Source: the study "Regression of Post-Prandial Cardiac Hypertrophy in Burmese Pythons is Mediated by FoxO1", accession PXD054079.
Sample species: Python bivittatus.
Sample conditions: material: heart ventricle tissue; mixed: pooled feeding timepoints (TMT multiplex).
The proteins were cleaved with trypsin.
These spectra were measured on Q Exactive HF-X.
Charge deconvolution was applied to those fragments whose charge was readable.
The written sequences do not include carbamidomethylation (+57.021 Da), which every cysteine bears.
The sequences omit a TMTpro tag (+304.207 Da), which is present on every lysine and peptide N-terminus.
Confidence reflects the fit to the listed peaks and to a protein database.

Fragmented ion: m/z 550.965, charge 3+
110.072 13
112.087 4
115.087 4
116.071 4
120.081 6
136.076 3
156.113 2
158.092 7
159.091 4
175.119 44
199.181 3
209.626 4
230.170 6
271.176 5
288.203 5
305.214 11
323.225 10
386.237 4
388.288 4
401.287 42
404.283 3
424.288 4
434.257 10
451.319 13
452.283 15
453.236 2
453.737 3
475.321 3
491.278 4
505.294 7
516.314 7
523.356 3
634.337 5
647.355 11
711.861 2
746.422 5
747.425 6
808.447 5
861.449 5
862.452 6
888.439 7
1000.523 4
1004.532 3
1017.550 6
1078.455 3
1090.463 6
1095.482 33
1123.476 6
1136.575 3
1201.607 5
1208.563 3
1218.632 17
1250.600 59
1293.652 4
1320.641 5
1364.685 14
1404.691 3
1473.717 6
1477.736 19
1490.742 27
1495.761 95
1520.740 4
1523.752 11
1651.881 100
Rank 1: EAERDVMDLLR, 0.99
Mods: only the fixed ones
Elemental formula: C63[13C]7H120N18[15N]2O23S
Theoretical neutral mass: 1649.8731 Da
From protein: Laminin subunit gamma-1 (LAMC1, A0A9F2N4C2)
Protein positions: 1063-1073
Species: Python bivittatus
Order not shown by the fragments: none
Assignments: 112.09 imm. R-NH3, 158.09 y1-NH3, 175.12 y1, 271.18 y2-NH3, 288.20 y2, 305.21 cleaved tag, 401.29 y3, 434.26 b1, 453.24 b5++, 505.29 b2, 516.31 y4, 634.34 b3, 647.36 y5, 746.42 y6, 861.45 y7, 888.44 b5-NH3, 1000.52 y8-NH3, 1004.53 b6, 1017.55 y8, 1250.60 b8